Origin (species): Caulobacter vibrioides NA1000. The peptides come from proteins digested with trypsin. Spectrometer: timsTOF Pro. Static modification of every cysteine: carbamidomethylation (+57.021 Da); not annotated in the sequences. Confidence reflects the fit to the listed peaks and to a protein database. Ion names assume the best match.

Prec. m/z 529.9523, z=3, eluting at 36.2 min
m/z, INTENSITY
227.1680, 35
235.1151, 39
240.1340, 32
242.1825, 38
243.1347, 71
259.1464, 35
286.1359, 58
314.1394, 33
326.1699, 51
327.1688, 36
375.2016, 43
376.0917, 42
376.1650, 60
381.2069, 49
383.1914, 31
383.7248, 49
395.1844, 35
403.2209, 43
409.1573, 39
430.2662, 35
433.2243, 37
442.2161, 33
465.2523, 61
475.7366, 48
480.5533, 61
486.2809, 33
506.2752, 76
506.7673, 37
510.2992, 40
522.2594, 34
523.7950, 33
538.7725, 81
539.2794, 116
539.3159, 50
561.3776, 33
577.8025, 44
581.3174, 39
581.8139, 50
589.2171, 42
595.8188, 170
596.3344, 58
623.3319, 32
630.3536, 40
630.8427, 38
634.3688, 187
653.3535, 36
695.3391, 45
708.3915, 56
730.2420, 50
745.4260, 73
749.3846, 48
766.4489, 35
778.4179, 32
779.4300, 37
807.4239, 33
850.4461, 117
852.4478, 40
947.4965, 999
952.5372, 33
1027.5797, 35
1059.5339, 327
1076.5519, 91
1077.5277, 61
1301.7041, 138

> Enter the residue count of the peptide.
Length: 14 residues.

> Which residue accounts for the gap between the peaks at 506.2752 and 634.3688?
A residue mass of 128.0950, that of lysine (K), matches the observed gap of 128.0936.

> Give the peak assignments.
243.1347 -> internal IE, 286.1359 -> b3+, 375.2016 -> y6++, 376.1650 -> y3-NH3+, 381.2069 -> b4-H2O+, 465.2523 -> y8-H2O++, 506.2752 -> y4+, 538.7725 -> y9++, 623.3319 -> b6-H2O+, 634.3688 -> y5+, 708.3915 -> y12++, 749.3846 -> y6+, 850.4461 -> y7+, 947.4965 -> y8+, 1076.5519 -> y9+

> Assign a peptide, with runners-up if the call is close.
GDLLIEPTDKLSMR, confident, 99%